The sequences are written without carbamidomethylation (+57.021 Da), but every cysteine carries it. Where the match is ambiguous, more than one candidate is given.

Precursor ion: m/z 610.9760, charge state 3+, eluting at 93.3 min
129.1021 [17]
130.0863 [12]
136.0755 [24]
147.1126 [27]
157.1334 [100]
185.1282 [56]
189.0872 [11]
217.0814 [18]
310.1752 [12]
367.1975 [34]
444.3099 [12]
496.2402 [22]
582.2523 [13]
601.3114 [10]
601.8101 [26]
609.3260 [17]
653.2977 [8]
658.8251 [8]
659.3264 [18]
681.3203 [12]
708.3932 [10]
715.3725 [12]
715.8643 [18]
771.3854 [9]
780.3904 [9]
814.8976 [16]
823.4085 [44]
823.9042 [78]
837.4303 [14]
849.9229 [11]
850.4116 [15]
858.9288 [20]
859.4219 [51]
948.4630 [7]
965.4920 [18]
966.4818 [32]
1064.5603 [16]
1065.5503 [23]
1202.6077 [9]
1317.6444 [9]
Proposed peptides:
1. LASELN[Deamidated]HVQ[Deamidated]EVLEGYK: 98%
Monoisotopic mass: 1829.9047 Da | Precursor mass error: +0.8 ppm | Matched intensity: 79% | Bonds covered: 15 of 15 | Observed mass: 1829.906 Da | Residues whose order the peaks leave open: none
Assignments: 129.10 is y1-H2O | 130.09 is y1-NH3 | 136.08 is Y immonium | 147.11 is y1 | 157.13 is a2 | 185.13 is b2 | 189.09 is int. SE-CO | 217.08 is int. SE | 310.18 is y2 | 367.20 is y3 | 496.24 is y4 | 601.81 is y10^2 | 609.33 is y5 | 659.33 is y11^2 | 708.39 is y6 | 715.86 is y12^2 | 771.39 is y13-H2O^2 | 780.39 is y13^2 | 814.90 is y14-H2O^2 | 823.90 is y14^2 | 837.43 is y7 | 850.41 is y15-H2O^2 | 859.42 is y15^2 | 948.46 is y8-H2O | 966.48 is y8 | 1065.55 is y9 | 1202.61 is y10 | 1317.64 is y11

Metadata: Organism: Homo sapiens. The proteins underwent trypsin digestion. Precursors were fragmented using HCD; instrument: Q Exactive.